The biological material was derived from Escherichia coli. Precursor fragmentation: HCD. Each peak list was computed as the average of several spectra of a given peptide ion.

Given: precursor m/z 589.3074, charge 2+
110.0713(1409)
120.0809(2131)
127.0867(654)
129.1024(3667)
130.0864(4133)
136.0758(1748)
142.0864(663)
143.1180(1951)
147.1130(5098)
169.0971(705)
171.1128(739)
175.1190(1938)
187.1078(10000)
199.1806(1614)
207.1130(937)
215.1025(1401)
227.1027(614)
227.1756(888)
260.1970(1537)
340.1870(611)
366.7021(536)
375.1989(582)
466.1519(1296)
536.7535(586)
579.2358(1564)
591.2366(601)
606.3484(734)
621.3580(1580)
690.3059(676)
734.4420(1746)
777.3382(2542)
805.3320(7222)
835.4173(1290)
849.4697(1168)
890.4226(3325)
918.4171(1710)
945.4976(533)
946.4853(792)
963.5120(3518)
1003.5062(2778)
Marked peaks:
m/z 147.1130: y1
m/z 260.1970: y2
m/z 621.3580: y5
m/z 734.4420: y6
m/z 849.4697: y7
m/z 963.5120: y8
m/z 215.1025: b2
m/z 805.3320: b7
m/z 918.4171: b8
m/z 129.1024: y1-H2O
m/z 130.0864: y1-NH3
m/z 945.4976: y8-H2O
m/z 946.4853: y8-NH3
m/z 187.1078: a2
m/z 777.3382: a7
m/z 890.4226: a8
m/z 199.1806: internal LL-CO
m/z 227.1756: internal LL
Best candidate: DVNDLPELLK + a sodium ion in place of a proton (+21.982 Da) (site open) (99%)
Protein match: Inorganic pyrophosphatase (ppa, P0A7A9) | Organism: Escherichia coli